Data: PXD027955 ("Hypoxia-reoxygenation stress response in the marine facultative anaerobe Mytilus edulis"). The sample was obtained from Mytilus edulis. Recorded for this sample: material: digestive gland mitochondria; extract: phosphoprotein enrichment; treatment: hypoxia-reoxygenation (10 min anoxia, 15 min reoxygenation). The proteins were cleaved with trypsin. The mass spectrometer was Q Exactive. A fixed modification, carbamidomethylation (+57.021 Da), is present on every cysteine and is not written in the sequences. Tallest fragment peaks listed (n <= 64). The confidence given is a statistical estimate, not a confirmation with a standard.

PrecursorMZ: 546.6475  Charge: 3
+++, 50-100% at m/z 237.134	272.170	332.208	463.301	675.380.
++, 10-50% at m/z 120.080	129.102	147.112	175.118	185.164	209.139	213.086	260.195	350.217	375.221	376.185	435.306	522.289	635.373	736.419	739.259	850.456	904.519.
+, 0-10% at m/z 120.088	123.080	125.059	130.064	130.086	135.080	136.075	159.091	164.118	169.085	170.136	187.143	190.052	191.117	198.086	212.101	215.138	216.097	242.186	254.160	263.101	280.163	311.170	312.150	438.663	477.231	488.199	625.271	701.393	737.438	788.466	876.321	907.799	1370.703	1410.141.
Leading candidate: HVLLPDLNTLFDLK
How sure: 0.99
Modifications: none
Formula: C77H124N18O21
Calculated mass: 1636.9188 Da
Precursor error: +1.1 ppm
Explained intensity: 71%
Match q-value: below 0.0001
Protein: PPM1E (MEDL_40668, A0A8S3T1Q7)
Position in protein: 208-221
Protein's organism: Mytilus edulis
Measured neutral mass: 1636.921 Da
Assigned peaks:
ion	m/z
immonium F	120.080
y1-H2O	129.102
y1-NH3	130.086
y1	147.112
internal TL-CO	187.143
internal NT-H2O	198.086
a2	209.139
internal PD	213.086
internal TL	215.138
internal NT	216.097
b2	237.134
y2-H2O	242.186
y2	260.195
internal FD	263.101
b3-H2O	332.208
b3	350.217
y3	375.221
internal LFD	376.185
a4	435.306
b4	463.301
internal TLFD	477.231
y4	522.289
y5	635.373
b6	675.380
y12^2+	701.393
y6	736.419
b7	788.466
y7	850.456